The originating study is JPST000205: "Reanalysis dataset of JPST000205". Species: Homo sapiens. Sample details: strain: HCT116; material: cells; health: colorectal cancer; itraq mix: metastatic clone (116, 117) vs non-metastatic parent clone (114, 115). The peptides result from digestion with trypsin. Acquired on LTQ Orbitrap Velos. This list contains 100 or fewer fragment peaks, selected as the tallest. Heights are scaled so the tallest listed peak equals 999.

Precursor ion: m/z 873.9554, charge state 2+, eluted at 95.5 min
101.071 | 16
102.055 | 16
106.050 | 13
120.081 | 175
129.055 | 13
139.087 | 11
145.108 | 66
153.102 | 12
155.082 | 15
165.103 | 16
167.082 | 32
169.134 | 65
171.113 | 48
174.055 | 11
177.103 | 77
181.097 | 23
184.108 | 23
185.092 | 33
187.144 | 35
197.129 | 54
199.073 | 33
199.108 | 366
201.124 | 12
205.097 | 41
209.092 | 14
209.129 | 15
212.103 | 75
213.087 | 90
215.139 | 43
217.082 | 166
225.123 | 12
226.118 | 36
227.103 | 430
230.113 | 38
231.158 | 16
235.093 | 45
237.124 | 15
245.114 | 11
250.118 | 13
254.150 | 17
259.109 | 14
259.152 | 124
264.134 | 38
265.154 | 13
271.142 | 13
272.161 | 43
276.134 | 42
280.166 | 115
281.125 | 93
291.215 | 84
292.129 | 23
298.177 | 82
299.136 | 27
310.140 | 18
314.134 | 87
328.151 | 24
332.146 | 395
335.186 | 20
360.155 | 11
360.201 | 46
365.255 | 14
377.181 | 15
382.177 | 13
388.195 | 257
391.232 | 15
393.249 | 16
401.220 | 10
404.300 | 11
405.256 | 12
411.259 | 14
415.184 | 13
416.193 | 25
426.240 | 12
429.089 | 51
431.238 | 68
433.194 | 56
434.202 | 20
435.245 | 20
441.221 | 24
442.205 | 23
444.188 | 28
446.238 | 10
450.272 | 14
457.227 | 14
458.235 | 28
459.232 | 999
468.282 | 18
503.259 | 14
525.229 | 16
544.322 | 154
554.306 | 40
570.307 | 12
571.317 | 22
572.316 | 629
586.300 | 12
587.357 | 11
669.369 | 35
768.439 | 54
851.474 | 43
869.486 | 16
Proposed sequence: (itraq4)-NEALPVTLGFQTPES - almost certain, 99%
Modifications: an iTRAQ 4-plex tag on the N-terminus; Monoisotopic mass: 1745.8958 Da; Precursor mass error: +0.3 ppm; Matched intensity: 83%; Bond coverage: 11 of 14; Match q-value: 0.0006; Protein: Cytoskeleton-associated protein 2-like (CKAP2L, Q8IYA6)
Fragment matches: 101.071 -> imm. Q, 102.055 -> imm. E, 106.050 -> y(1), 120.081 -> imm. F, 145.108 -> tag ion, 169.134 -> PV-CO internal, 171.113 -> LG internal, 177.103 -> GF-CO internal, 181.097 -> TP-H2O internal, 187.144 -> TL-CO internal, 197.129 -> PV internal, 199.108 -> TP internal, 201.124 -> VT internal, 205.097 -> GF internal, 209.092 -> PE-H2O internal, 212.103 -> QT-H2O internal, 215.139 -> TL internal, 217.082 -> y(2)-H2O, 227.103 -> PE internal, 230.113 -> QT internal, 231.158 -> a(1), 235.093 -> y(2), 254.150 -> TLG-H2O internal, 259.152 -> b(1), 272.161 -> TLG internal, 276.134 -> FQ internal, 280.166 -> PVT-H2O internal, 298.177 -> PVT internal, 310.140 -> TPE-H2O internal, 314.134 -> y(3)-H2O, 328.151 -> TPE internal, 332.146 -> y(3), 360.201 -> a(2), 377.181 -> FQT internal, 388.195 -> b(2), 411.259 -> LPVT internal, 415.184 -> y(4)-H2O, 431.238 -> a(3), 433.194 -> y(4), 434.202 -> GFQT internal, 441.221 -> b(3)-H2O, 442.205 -> b(3)-NH3, 446.238 -> LGFQ internal, 459.232 -> b(3), 468.282 -> PVTLG internal, 544.322 -> a(4), 554.306 -> b(4)-H2O, 572.316 -> b(4), 669.369 -> b(5), 768.439 -> b(6), 851.474 -> b(7)-H2O, 869.486 -> b(7)